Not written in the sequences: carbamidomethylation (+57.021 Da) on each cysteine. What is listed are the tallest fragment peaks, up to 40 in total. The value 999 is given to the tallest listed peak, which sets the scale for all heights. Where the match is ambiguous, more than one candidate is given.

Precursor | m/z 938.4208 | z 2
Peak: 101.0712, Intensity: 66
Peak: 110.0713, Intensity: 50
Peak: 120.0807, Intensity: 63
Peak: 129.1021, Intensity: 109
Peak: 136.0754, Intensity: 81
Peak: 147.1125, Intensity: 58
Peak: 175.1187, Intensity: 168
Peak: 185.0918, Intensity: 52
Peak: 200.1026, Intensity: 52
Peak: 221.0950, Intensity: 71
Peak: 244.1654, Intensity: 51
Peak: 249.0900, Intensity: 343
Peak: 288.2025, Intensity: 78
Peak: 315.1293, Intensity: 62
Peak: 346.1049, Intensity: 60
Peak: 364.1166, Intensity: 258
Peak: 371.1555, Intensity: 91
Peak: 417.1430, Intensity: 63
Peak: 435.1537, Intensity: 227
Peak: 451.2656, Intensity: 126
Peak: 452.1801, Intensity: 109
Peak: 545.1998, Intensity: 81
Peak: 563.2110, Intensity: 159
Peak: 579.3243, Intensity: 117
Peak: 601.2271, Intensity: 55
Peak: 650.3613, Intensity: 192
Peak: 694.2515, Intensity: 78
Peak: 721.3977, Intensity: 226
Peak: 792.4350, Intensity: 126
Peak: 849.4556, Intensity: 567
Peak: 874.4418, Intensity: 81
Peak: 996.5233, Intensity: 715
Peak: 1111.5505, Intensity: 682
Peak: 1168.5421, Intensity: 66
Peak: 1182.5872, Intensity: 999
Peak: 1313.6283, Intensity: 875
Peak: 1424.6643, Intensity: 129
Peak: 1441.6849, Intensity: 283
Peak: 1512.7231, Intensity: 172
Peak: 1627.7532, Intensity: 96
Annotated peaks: imm Q at 101.0712, imm F at 120.0807, imm Y at 136.0754, y1 at 175.1187, b2-CH4SO at 185.0918, int(AQ) at 200.1026, a2 at 221.0950, b2 at 249.0900, y2 at 288.2025, int(DAQ) at 315.1293, b3-H2O at 346.1049, b3 at 364.1166, b4-CH4SO at 371.1555, b4-H2O at 417.1430, b4 at 435.1537, y3 at 451.2656, b5-H2O at 545.1998, b5 at 563.2110, y4 at 579.3243, y5 at 650.3613, b6 at 694.2515, y6 at 721.3977, y7 at 792.4350, y8 at 849.4556, y9 at 996.5233, y10 at 1111.5505, y11 at 1182.5872, y12 at 1313.6283, y13-NH3 at 1424.6643, y13 at 1441.6849, y14 at 1512.7231, y15 at 1627.7532
Call: M[Oxidation]TDAQMADFGAAAQYLR
Match confidence: near certain
Other contenders: none found
Chemical formula: C79H122N22O27S2
Calculated monoisotopic mass: 1874.8291 Da
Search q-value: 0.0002
Taxon: Homo sapiens

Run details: Sample organism: Homo sapiens. Sample conditions: material: right atrium biopsy; clinical group: mitral valve regurgitation; fraction: 11. Protein digestion was performed with trypsin. Instrument: Q Exactive, HCD.